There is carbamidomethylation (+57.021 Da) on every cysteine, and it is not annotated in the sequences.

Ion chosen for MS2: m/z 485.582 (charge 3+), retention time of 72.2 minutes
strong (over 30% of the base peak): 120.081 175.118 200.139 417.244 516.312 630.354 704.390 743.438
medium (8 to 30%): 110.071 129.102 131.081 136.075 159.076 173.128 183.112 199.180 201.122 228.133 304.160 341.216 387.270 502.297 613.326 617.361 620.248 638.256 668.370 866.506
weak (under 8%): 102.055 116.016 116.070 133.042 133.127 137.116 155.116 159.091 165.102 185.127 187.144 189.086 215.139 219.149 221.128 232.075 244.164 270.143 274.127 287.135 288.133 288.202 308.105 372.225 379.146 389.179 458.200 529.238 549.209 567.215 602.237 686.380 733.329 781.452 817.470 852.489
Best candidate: TGTFCALSTVLER - very strong
Elemental formula: C62H103N17O21S; Calculated monoisotopic mass: 1453.7235 Da; Intensity explained: 39%; Taxon: Homo sapiens; Measured neutral mass: 1453.724 Da; Residues whose order the peaks leave open: T1-G2, T3-C5
Annotation: y1 175.118, y2 304.160, y3 417.244, y4 516.312, y5 617.361, y6 704.390, y7 817.470, b2 159.076, b5 567.215, b6 638.256, y2-NH3 287.135, y6-H2O 686.380, b4-H2O 389.179, b5-H2O 549.209, b6-H2O 620.248, b7-H2O 733.329, a2 131.081, imm E 102.055, imm F 120.081, imm C(cam) 133.042

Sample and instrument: Sample species: Homo sapiens. Sample details: extract: whole proteome; method: triplex SILAC (light/medium/heavy), basic reversed-phase fractionation, Q Exactive; silac mix: light lenalidomide 1 uM, medium lenalidomide 10 uM, heavy DMSO; fraction: 13. The peptides result from digestion with trypsin. These are HCD spectra.